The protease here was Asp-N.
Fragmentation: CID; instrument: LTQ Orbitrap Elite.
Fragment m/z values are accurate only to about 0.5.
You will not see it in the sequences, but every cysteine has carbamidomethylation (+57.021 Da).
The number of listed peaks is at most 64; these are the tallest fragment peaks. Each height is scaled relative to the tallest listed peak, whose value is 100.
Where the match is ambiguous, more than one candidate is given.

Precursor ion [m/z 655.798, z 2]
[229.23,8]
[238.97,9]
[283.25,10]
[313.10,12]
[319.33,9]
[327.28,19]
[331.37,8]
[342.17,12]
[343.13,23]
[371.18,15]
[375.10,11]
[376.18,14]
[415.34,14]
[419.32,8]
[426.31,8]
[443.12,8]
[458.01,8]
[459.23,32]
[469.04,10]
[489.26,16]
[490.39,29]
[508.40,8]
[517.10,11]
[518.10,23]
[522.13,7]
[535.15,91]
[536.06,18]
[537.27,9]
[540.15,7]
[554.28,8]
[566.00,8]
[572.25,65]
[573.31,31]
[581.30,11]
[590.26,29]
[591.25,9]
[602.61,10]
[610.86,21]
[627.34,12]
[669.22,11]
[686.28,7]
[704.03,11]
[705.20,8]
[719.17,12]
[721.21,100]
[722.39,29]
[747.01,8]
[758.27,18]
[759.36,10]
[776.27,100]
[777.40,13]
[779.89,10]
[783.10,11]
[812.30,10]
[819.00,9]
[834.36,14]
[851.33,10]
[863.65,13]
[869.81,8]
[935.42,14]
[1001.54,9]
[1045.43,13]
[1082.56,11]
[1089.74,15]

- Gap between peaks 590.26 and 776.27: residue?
  The residue matching the gap of 186.01 is tryptophan (W), residue mass 186.08.

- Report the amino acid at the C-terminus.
  A (alanine).

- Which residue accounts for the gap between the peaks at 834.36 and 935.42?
  A gap of 101.06 fits threonine (T), residue mass 101.05.

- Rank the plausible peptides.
  DLFTIWSEDNA
Match probability: 0.99

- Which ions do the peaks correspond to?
  y5: 535.15
y6 +W: 721.21
y7 +I: 834.36
y8 +T: 935.42
y9 +F: 1082.56
b2 +DL: 229.23
b3 +F: 376.18
b5 +TI: 590.26
b6 +W: 776.27
y5-NH3: 518.10
b4-H2O: 459.23
b5-H2O: 572.25
b6-H2O: 758.27
y5 M+1: 536.06
b5-H2O M+1: 573.31
b5 M+1: 591.25
y6 M+1: 722.39
b6-H2O M+1: 759.36
b6 M+1: 777.40